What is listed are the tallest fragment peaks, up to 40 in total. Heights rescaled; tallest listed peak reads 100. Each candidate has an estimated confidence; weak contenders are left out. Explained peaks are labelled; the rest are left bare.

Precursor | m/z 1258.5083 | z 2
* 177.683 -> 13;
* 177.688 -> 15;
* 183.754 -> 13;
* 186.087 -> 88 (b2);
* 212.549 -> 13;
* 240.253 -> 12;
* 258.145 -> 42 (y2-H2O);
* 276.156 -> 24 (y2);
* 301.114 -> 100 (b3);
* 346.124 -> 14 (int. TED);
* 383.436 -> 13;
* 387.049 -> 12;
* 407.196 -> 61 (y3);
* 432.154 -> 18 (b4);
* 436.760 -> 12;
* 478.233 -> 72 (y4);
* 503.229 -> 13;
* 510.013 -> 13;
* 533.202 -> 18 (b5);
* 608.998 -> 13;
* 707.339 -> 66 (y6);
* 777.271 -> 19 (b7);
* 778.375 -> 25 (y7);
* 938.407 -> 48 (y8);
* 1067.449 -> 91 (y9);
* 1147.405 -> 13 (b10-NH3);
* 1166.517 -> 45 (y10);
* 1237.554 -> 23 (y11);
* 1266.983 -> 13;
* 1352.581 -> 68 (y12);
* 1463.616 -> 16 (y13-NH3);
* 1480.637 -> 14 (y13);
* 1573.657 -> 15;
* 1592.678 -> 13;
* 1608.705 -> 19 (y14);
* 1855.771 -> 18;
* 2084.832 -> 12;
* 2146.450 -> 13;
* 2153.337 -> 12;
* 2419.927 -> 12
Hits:
1) NADMTEDMQQDAVEC[+57.0215]ATQAMEK [99%]
Modified residues: carbamidomethylation on C15
Calculated mass: 2514.9971 Da
Measured neutral mass: 2515.002 Da

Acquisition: Protease used: trypsin. Instrument | Q Exactive.